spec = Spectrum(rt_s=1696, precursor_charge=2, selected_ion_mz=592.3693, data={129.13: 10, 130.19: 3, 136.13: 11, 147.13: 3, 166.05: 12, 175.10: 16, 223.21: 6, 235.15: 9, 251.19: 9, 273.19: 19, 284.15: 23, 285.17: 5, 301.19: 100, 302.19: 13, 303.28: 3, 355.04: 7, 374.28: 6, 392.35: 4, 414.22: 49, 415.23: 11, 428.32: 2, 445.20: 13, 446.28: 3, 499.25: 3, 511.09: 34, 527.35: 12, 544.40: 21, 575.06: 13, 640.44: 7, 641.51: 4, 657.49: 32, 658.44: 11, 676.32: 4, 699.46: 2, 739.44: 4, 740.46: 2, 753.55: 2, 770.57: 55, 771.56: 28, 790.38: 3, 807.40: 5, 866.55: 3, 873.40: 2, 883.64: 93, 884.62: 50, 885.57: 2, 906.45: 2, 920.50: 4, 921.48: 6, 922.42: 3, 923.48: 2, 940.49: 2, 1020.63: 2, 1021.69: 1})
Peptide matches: {"YHLLLVAAKR": "almost certain, 99%"}
Modifications: none
Calculated mass: 1182.7237 Da
Error: +0.3 ppm
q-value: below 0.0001
Protein match: Ras GTPase-activating-like protein IQGAP3 (IQGAP3, Q86VI3)
Residues: 565-574
Taxon: Homo sapiens
Neutral mass: 1182.724 Da
Assignments: y1 (175.10); a2 (273.19); b2-NH3 (284.15); b2 (301.19); y2 (303.28); y3 (374.28); b3 (414.22); b3 iso1 (415.23); y4-NH3 (428.32); y4 (445.20); y4 iso1 (446.28); a4 (499.25); y9++ (511.09); b4 (527.35); y5 (544.40); y6 (657.49); y6 iso1 (658.44); b6 (739.44); b6 iso1 (740.46); y7-NH3 (753.55); y7 (770.57); y7 iso1 (771.56); y8-NH3 (866.55); y8 (883.64); y8 iso1 (884.62)

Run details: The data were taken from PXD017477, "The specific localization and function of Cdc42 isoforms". Organism: Homo sapiens. Conditions of this sample: strain: HEK; material: cell lysate; extract: GFP-Trap immunoprecipitation, on-bead trypsin/LysC digest; time: 2 days after transfection. The proteins underwent trypsin digestion. Data were collected with HCD fragmentation on Orbitrap Fusion. The fragment scans are low resolution (about ±0.5 m/z).